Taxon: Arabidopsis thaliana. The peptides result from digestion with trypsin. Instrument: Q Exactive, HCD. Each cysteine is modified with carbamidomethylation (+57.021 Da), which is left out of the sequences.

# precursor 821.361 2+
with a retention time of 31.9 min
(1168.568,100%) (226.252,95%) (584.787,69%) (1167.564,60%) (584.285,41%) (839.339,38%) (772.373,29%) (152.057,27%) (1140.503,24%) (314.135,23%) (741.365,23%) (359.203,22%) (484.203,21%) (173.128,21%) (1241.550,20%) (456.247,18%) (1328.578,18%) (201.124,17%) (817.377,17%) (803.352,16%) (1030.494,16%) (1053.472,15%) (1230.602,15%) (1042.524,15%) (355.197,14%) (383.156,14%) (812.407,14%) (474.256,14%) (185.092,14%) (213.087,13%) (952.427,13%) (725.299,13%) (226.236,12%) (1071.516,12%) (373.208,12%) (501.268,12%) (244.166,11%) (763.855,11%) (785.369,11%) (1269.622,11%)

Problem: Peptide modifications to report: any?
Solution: Yes. What should be reported: phosphorylation on S12.

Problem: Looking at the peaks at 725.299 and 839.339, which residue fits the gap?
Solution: The two peaks differ by 114.040; this matches asparagine (N), residue mass 114.043.

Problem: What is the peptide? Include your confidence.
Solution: DPTSTSTINAQS[Phospho]PSR
Probability: 0.98

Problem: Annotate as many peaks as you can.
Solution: 185.092 a2 | 213.087 b2 | 314.135 b3 | 359.203 y3 | 383.156 b4-H2O | 484.203 b5-H2O | 725.299 y6 | 741.365 y7-H3PO4 | 772.373 parent-H3PO4^2 | 785.369 b8-H2O | 839.339 y7 | 952.427 y8 | 1042.524 y10-H3PO4 | 1053.472 y9 | 1140.503 y10 | 1230.602 y12-H3PO4 | 1241.550 y11 | 1328.578 y12